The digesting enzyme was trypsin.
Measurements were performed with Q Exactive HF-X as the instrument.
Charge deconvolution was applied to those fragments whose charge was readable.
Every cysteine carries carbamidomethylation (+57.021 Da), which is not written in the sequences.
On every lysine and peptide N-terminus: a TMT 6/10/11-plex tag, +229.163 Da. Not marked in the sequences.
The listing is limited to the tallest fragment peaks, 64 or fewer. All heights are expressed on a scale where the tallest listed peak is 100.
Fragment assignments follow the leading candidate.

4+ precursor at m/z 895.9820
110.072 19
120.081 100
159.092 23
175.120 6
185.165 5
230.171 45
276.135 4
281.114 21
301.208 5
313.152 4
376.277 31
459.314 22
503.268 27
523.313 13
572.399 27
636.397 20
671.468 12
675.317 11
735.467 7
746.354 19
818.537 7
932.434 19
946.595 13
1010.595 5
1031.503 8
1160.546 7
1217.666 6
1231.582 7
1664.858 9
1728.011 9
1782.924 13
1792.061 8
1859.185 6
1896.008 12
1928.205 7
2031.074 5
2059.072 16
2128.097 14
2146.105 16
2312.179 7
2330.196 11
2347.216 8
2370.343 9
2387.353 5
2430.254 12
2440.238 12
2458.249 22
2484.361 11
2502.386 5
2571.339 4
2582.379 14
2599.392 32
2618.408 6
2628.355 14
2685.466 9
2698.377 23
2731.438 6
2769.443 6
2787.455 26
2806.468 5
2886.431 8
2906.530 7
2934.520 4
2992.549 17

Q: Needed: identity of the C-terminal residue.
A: Lysine, written K.

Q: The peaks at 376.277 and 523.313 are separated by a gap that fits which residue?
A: The gap comes to 147.036. The residue that fits is methionine (M) with oxidation, residue mass 147.035.

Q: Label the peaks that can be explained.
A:
| m/z | ion |
|---|---|
| 120.081 | immonium F |
| 230.171 | whole tag |
| 376.277 | y1 |
| 572.399 | y3-CH4SO |
| 503.268 | b3 |
| 159.092 | immonium W |
| 2458.249 | b19 |
| 459.314 | y2-CH4SO |
| 636.397 | y3 |
| 932.434 | b7 |
| 746.354 | b6 |
| 110.072 | immonium H |
| 2059.072 | b15 |
| 2146.105 | b16 |
| 2128.097 | b16-H2O |
| 2628.355 | b21 |
| 523.313 | y2 |
| 1782.924 | b13 |
| 946.595 | y7-CH4SO |
| 2430.254 | a19 |
| 1896.008 | b14 |
| 2440.238 | b19-H2O |
| 671.468 | y4-CH4SO |
| 675.317 | b5 |
| 2330.196 | b18 |
| 1031.503 | b8 |
| 818.537 | y5-CH4SO |
| 1160.546 | b9 |
| 735.467 | y4 |
| 2312.179 | b18-H2O |
| 1231.582 | b10 |
| 301.208 | b1 |
| 1010.595 | y7 |
| 2031.074 | a15 |
| 313.152 | internal PSQ |
| 2571.339 | b20 |
| 276.135 | internal GAF |

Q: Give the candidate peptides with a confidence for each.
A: ASN[+0.9840]GDAWVEAHGKLYSPSQIGAFVLM[+15.9949]K, very high

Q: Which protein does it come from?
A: Stress-70 protein, mitochondrial (HSPA9, P38646), residues 147 to 173.

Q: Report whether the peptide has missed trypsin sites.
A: Yes, 1: after K13.